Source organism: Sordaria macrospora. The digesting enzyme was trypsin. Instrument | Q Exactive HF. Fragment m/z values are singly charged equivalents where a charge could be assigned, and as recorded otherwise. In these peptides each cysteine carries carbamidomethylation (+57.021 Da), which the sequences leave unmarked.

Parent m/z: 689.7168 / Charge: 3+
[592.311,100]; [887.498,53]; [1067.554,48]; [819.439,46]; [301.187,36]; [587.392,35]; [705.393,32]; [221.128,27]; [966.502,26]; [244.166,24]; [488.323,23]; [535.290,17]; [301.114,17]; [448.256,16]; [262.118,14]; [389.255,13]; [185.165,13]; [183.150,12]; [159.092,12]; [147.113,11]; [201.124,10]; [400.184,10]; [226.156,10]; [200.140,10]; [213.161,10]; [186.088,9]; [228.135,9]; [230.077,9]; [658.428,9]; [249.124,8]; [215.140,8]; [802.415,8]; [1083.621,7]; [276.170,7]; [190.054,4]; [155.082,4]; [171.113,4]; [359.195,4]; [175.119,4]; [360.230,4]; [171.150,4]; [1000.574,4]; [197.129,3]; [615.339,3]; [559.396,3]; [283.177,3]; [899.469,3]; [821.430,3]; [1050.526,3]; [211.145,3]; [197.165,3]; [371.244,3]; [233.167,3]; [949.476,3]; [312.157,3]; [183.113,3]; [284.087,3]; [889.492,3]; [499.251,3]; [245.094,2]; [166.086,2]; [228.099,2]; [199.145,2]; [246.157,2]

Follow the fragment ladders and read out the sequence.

Neutral precursor mass: 2066.129 Da, from m/z 689.7168 at charge 3+.

Take water plus a proton (19.018) as the start and read the y series from the C-terminus:
y1 147.113: +128.095 = K
y2 244.166: +97.053 = P
y3 301.187: +57.021 = G
y4 448.256: +147.069 = F
y5 535.290: +87.034 = S
y6 592.311: +57.021 = G
y7 705.393: +113.082 = L/I
y8 819.439: +114.046 = N
y9 966.502: +147.063 = F
y10 1067.554: +101.052 = T
Step from the last y ion to MH+: 999.58 = an unresolved gap

With a proton (1.007) as the starting point, the b ladder from the N-terminus reads:
b2 276.170: +275.163 = maybe F + K; order not shown
b3 389.255: +113.085 = L/I
b4 488.323: +99.068 = V
b5 587.392: +99.069 = V
b6 658.428: +71.036 = A
b8 887.498: +229.070 = maybe D + N; order not shown
b9 1000.574: +113.076 = L/I

Result: (275.163 Da)LVVA(229.070 Da)LTFNLGSFGPK, incomplete where a mass is shown. L stands for leucine or isoleucine, which have the same mass.

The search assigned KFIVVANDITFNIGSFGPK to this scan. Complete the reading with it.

The gap of 275.163 is KF, calculated 275.163.
The gap of 229.070 is ND, calculated 229.070.
Its calculated mass is 2066.120 Da, and the precursor gives 2066.129.

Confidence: almost certain, 99%
Annotation: 147.113: y1, 155.082: int(GP), 171.113: int(VA), 171.150: int(VV-CO), 185.165: int(IV-CO), 186.088: int(AN), 197.129: int(IT-H2O), 199.145: int(VV), 200.140: int(NI-CO), 213.161: int(IV), 215.140: int(IT), 221.128: int(TF-CO), 226.156: y2-H2O, 228.135: int(NI), 230.077: int(ND), 244.166: y2, 249.124: int(TF), 262.118: int(FN), 276.170: b2, 283.177: y3-H2O, 301.114: int(AND), 301.187: y3, 360.230: int(FIV), 371.244: b3-H2O, 389.255: b3, 400.184: int(VAND), 448.256: y4, 488.323: b4, 535.290: y5, 559.396: a5, 587.392: b5, 592.311: y6, 658.428: b6, 705.393: y7, 802.415: y8-NH3, 819.439: y8, 887.498: b8, 949.476: y9-NH3, 966.502: y9, 1000.574: b9, 1050.526: y10-NH3, 1067.554: y10, 1083.621: b10-H2O